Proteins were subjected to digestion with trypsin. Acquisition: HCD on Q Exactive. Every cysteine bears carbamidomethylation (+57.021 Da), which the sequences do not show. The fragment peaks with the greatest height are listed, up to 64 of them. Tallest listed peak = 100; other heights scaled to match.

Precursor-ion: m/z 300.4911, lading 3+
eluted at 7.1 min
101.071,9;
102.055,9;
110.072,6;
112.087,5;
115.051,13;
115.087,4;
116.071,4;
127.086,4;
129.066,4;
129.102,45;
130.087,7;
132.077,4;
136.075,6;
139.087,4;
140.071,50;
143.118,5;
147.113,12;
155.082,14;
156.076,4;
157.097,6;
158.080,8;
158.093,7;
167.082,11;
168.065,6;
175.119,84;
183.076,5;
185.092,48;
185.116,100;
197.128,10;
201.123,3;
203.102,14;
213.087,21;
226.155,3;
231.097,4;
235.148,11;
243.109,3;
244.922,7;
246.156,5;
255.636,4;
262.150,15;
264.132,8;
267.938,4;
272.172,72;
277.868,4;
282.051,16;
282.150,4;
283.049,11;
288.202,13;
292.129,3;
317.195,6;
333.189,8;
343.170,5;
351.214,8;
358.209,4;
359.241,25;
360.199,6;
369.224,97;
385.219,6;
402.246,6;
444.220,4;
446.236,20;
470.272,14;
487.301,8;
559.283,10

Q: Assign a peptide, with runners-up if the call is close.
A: DPKPEASR (98%)

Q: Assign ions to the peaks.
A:
* 175.12 = y1
* 262.15 = y2
* 333.19 = y3
* 559.28 = y5
* 213.09 = b2
* 158.09 = y1-NH3
* 444.22 = y4-H2O
* 185.09 = a2
* 102.06 = Imm-E
* 112.09 = Imm-R-NH3

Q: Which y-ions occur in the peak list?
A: y1, y2, y3 and y5.

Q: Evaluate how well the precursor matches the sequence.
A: Error in ppm: +0.7 (calculated m/z 300.4909).

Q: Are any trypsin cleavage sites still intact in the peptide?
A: None were missed.

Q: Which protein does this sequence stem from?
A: Death-inducer obliterator 1 (DIDO1, Q9BTC0), residues 2223 to 2230.